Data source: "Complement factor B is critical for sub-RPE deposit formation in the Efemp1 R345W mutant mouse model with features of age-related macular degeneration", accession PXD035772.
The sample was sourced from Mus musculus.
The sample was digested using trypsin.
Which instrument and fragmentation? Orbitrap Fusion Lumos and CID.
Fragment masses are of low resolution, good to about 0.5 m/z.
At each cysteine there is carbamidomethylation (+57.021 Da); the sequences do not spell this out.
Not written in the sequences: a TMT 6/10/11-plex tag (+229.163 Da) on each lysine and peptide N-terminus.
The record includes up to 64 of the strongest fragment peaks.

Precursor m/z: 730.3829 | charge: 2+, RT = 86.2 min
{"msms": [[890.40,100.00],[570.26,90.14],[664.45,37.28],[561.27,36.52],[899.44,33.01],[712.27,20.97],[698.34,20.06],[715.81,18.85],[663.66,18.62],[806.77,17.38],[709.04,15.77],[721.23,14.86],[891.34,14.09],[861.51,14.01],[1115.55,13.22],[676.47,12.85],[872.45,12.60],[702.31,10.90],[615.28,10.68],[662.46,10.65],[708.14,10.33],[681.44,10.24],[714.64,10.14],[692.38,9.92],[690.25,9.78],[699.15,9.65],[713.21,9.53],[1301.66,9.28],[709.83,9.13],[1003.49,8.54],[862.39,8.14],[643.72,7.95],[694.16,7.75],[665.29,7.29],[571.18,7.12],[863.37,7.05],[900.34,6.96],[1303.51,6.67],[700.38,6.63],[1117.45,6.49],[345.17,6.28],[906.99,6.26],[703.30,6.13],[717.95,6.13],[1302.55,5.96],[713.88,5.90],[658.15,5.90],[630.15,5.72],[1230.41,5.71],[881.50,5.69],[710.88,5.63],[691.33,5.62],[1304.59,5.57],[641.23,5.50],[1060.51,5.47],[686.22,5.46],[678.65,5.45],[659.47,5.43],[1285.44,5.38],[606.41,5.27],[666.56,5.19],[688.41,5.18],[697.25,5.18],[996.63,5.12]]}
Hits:
  DTDTLDLGGPAR (very high, 99%)
Modifications: only the fixed ones; Bonds covered: 7 of 11; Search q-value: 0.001
Fragment assignments: 345.17: b1; 561.27: b3; 570.26: y6; 571.18: y6 isotope; 662.46: b4; 721.23: precursor-H2O 2+; 872.45: b6-H2O; 881.50: y9-H2O; 890.40: b6; 891.34: b6 isotope; 899.44: y9; 900.34: y9 isotope; 996.63: y10-H2O; 1003.49: b7; 1060.51: b8; 1115.55: y11; 1117.45: b9